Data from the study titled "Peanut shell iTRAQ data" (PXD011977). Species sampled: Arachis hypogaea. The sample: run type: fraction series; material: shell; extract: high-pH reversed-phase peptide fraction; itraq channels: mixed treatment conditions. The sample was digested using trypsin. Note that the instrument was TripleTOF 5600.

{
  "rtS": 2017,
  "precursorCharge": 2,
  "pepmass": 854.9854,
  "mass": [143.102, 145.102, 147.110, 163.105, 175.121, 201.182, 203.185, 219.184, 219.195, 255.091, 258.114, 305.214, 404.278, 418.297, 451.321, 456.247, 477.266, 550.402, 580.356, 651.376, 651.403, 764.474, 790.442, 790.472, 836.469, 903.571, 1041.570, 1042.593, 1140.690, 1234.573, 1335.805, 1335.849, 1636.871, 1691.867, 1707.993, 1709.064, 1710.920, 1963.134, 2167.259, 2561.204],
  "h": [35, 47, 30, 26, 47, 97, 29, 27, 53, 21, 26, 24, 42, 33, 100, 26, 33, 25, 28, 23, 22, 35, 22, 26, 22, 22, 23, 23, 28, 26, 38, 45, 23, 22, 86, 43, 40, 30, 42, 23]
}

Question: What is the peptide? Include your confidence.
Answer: VVQELVNYLAEK(itraq8), probability 90%

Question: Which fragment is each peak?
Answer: 305.214 = intact tag | 451.321 = y1 | 456.247 = b4 | 580.356 = y2 | 651.376 = b6-17 | 651.403 = y3 | 764.474 = y4 | 1041.570 = y6

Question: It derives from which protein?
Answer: AB hydrolase-1 domain-containing protein (Ahy_B04g072242, A0A444ZMU5), residues 124 to 135.

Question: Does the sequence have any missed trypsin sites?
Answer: None.

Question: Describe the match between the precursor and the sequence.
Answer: Theoretical m/z = 854.9930, thus error = -8.9 ppm.

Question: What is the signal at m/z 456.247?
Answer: m/z 456.247 represents b4, namely the first 4 residues (VVQE), charge 1+.